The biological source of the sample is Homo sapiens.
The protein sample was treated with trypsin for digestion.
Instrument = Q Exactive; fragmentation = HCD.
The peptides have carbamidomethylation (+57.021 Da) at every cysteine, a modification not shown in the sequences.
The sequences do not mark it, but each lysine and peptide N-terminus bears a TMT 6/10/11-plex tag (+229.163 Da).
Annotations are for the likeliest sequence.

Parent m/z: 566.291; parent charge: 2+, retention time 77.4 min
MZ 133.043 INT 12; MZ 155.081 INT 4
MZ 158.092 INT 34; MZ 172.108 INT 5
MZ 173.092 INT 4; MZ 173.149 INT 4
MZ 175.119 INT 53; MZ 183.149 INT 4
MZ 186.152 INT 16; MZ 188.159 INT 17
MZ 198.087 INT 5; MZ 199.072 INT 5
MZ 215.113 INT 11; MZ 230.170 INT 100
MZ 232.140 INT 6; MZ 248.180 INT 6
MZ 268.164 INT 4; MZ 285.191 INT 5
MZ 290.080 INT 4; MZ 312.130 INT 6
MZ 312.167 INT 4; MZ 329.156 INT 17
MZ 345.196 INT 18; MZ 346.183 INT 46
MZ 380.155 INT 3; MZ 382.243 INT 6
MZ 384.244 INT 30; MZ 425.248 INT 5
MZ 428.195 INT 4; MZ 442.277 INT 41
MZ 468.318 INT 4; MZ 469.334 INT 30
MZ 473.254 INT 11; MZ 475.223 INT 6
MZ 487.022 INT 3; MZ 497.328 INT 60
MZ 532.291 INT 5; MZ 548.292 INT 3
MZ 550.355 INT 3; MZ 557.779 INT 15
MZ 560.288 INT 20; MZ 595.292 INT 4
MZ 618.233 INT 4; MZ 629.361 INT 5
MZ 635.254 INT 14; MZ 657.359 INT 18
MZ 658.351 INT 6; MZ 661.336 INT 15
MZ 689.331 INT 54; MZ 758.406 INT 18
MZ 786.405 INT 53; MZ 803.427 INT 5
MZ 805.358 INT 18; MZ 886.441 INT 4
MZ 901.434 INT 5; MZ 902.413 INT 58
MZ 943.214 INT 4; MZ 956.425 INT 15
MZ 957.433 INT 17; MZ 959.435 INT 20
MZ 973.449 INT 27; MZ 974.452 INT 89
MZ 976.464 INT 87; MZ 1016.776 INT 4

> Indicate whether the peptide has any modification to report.
Negative.

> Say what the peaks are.
| m/z | ion |
|---|---|
| 133.04 | imm(C(cam)) |
| 158.09 | y1-NH3 |
| 175.12 | y1 |
| 215.11 | y2-NH3 |
| 230.17 | intact tag |
| 232.14 | y2 |
| 329.16 | y3-NH3 |
| 346.18 | y3 |
| 384.24 | b2 |
| 469.33 | a3 |
| 475.22 | y4 |
| 497.33 | b3 |
| 557.78 | precursor-NH3^2 |
| 618.23 | y5-NH3 |
| 629.36 | a4 |
| 635.25 | y5 |
| 657.36 | b4 |
| 758.41 | a5 |
| 786.41 | b5 |
| 805.36 | y7 |

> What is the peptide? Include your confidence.
PGICENGR
Match confidence: 0.99
Also possible: none

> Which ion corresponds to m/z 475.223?
m/z 475.223 is labelled y4, which refers to the last 4 residues (ENGR), charge 1+.